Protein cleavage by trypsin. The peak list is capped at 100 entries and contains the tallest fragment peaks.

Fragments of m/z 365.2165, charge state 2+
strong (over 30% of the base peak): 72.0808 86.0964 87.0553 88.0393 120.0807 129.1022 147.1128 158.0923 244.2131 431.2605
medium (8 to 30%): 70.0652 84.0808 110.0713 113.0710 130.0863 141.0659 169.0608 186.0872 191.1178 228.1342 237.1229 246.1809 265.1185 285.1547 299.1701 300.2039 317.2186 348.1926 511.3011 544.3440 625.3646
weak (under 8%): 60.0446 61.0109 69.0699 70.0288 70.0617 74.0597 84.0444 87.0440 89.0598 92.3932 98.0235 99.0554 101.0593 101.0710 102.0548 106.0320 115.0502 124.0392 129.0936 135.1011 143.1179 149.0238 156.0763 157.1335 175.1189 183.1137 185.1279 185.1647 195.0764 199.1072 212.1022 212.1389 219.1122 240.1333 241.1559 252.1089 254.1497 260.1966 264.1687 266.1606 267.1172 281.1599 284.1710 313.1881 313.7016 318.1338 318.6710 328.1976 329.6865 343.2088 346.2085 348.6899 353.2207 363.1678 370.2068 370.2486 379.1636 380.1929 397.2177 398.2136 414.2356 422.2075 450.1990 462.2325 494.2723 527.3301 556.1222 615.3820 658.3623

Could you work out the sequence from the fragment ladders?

Precursor (2+) at m/z 365.2165: neutral mass 728.418 Da.

Reading from the C-terminal end, the y series starts at water plus a proton (19.018):
y1 147.1128: +128.0950 = K
y2 246.1809: +99.0681 = V
y3 317.2186: +71.0377 = A
y4 431.2605: +114.0419 = N
y5 544.3440: +113.0835 = L/I
y6 615.3820: +71.0380 = A
Gap between the last y ion and the whole peptide (MH+): 114.04 = N

For the b series, read from the N-terminus and start from a proton (1.007):
b2 186.0872: +185.0799 = a gap that could be A + N, or G + Q
b3 299.1701: +113.0829 = L/I

It matches NAINAVK, which is 728.418 Da by calculation. The mass differences alone cannot distinguish L from I.

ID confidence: strong, 85%
Lower-ranked matches: NALNAVK (very weak, 15%)
Explained peaks (first sequence): 72.0808: immonium V, 84.0808: immonium K-NH3, 86.0964: immonium L/I, 87.0553: a1, 129.1022: y1-H2O, 130.0863: y1-NH3, 147.1128: y1, 158.0923: a2, 169.0608: b2-NH3, 186.0872: b2, 246.1809: y2, 281.1599: b3-H2O, 285.1547: int NAV, 299.1701: b3, 317.2186: y3, 370.2068: int AINA, 414.2356: y4-NH3, 431.2605: y4, 544.3440: y5, 615.3820: y6